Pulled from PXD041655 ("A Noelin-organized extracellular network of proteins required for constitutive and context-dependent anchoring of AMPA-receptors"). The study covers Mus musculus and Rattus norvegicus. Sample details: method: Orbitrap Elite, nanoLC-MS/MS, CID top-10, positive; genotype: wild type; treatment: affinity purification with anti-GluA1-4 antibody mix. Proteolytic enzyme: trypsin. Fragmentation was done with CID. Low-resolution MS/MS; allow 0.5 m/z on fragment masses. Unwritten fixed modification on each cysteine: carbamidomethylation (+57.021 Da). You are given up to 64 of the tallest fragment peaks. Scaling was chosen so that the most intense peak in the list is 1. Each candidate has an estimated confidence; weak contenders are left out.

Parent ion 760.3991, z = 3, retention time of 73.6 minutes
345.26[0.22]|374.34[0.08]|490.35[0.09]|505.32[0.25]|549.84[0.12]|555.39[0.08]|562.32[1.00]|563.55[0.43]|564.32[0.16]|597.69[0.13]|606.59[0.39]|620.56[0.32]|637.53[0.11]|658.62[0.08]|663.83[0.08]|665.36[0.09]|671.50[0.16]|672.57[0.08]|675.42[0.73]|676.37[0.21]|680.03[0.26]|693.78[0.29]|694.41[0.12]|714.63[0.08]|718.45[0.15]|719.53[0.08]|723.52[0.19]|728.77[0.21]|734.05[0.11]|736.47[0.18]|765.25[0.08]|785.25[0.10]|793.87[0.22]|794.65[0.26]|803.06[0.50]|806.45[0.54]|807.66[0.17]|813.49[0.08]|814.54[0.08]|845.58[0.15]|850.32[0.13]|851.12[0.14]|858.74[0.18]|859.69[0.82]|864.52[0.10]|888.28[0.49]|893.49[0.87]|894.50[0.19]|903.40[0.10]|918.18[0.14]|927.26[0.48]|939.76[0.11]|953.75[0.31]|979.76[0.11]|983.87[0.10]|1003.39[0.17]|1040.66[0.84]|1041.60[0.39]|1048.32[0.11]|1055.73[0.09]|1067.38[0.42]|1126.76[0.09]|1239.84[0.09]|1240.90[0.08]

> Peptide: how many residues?
It contains 20 residues.

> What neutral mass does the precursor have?
The value is 2278.175 Da, the product of (m/z − 1.00728) and 3.

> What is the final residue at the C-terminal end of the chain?
Residue: lysine (K).

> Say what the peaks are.
* 374.34 = y3+ +VQK
* 505.32 = y4+ +M
* 562.32 = y5+ +G
* 675.42 = y6+ +L
* 806.45 = y7+ +M
* 893.49 = y8+ +S
* 1040.66 = y9+ +F
* 858.74 = y15++
* 927.26 = y16++ +H
* 983.87 = y17++ +I
* 1048.32 = y18++ +E
* 665.36 = b6+
* 736.47 = b7+ +A
* 864.52 = b8+ +K
* 490.35 = b9++ +D
* 1126.76 = b10+ +F
* 1239.84 = b11+ +I
* 620.56 = b11++
* 803.06 = b14++ +FSM
* 859.69 = b15++ +L
* 888.28 = b16++ +G
* 953.75 = b17++ +M
* 1003.39 = b18++ +V
* 1067.38 = b19++ +Q
* 918.18 = y16-H2O++
* 718.45 = b7-H2O+
* 676.37 = y6+ M+1
* 719.53 = b7-H2O+ M+1
* 894.50 = y8+ M+1
* 1041.60 = y9+ M+1
* 1240.90 = b11+ M+1

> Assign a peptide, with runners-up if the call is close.
1. ALEIHTAKDFIFSMLGMVQK (0.99)

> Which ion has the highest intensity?
m/z 562.32 corresponds to y5+, i.e. the last 5 residues (GMVQK), charge 1+.

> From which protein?
Nucleotidyltransferase MB21D2 (Mb21d2, D4ACS3, Rattus norvegicus), residues 56 to 75; number of other genes with the same peptide: 1.

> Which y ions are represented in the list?
y3, y4, y5, y6, y7, y8, y9, y15, y16, y17 and y18.

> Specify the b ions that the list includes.
b6, b7, b8, b9, b10, b11, b14, b15, b16, b17, b18 and b19.